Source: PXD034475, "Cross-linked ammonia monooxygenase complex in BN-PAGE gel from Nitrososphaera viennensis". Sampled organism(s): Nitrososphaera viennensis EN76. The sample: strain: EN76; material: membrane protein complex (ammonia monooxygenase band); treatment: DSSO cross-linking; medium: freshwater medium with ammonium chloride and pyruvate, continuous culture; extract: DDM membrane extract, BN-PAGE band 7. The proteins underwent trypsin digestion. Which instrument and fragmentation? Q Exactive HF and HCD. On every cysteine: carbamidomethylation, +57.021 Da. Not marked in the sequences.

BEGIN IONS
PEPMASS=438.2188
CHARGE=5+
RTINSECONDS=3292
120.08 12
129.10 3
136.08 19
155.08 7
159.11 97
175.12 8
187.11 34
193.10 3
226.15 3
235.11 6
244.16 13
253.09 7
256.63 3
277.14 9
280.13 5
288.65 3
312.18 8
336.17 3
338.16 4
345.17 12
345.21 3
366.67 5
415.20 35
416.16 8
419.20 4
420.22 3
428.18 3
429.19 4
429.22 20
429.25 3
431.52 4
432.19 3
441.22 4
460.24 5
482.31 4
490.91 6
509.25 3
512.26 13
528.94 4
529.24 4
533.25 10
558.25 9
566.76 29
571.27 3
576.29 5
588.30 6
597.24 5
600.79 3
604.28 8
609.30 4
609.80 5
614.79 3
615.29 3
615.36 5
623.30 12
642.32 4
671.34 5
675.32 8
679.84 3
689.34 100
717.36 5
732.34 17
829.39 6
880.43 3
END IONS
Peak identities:
120.08  immonium F
136.08  immonium Y
175.12  y1
256.63  y4++
277.14  y7+++
312.18  y2
338.16  y5++
366.67  y6++
415.20  y7++
416.16  int. YHD
419.20  b3
441.22  y3
490.91  y12+++
509.25  b8++
512.26  y4
529.24  int. IYHD
533.25  b4
558.25  b9-NH3++
566.76  b9++
576.29  a5
604.28  b5
614.79  b10-NH3++
615.29  b10-NH3++ iso1
623.30  b10++
671.34  b11-NH3++
675.32  y5
679.84  b11++
717.36  b6
732.34  y6
829.39  y7
880.43  b7
Match: FRDNAIYHDILPGYAEHR
Confidence in the match: near certain
Chemical formula: C99H143N29O28; Theoretical neutral mass: 2186.0657 Da; Intensity explained: 41%; From protein: Anhydromevalonate phosphate decarboxylase (NVIE_013060, A0A060HPR1); Neutral mass: 2186.058 Da; Order not fixed by the main ion series: F1-D3